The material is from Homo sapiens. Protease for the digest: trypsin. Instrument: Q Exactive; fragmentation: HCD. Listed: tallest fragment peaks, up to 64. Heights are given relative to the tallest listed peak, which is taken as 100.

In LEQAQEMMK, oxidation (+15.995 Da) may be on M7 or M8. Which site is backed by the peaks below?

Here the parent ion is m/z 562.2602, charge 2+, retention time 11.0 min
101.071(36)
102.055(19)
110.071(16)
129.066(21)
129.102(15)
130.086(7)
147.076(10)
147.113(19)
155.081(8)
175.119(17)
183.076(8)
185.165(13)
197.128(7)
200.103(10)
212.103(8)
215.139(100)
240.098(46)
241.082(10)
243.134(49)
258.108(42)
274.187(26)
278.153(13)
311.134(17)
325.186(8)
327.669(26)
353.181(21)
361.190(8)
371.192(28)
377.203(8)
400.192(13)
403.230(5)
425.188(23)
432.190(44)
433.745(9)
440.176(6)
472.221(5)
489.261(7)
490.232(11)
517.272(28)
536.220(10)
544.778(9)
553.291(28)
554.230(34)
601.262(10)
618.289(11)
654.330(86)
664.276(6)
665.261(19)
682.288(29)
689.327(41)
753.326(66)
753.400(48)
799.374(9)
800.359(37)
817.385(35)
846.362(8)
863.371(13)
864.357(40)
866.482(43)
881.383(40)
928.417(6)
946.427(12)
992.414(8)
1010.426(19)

It sits on M7: LEQAQEM[+15.9949]MK. The fragment evidence, y2 at 278.153 and b7 at 846.362, agrees with M7 but not with M8.

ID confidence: high
Peak annotations:
147.113 y1 +K
278.153 y2 +M
425.188 y3 +M[+15.9949]
554.230 y4 +E
682.288 y5 +Q
753.326 y6 +A
881.383 y7 +Q
1010.426 y8 +E
243.134 b2 +LE
371.192 b3 +Q
846.362 b7
129.102 y1-H2O
130.086 y1-NH3
361.190 y3-CH4SO
490.232 y4-CH4SO
536.220 y4-H2O
618.289 y5-CH4SO
664.276 y5-H2O
665.261 y5-NH3
689.327 y6-CH4SO
817.385 y7-CH4SO
863.371 y7-H2O
864.357 y7-NH3
432.190 y7-H2O++
946.427 y8-CH4SO
992.414 y8-H2O
353.181 b3-H2O
215.139 a2
200.103 int QA
240.098 int EQ-H2O
258.108 int EQ
101.071 Imm-Q
102.055 Imm-E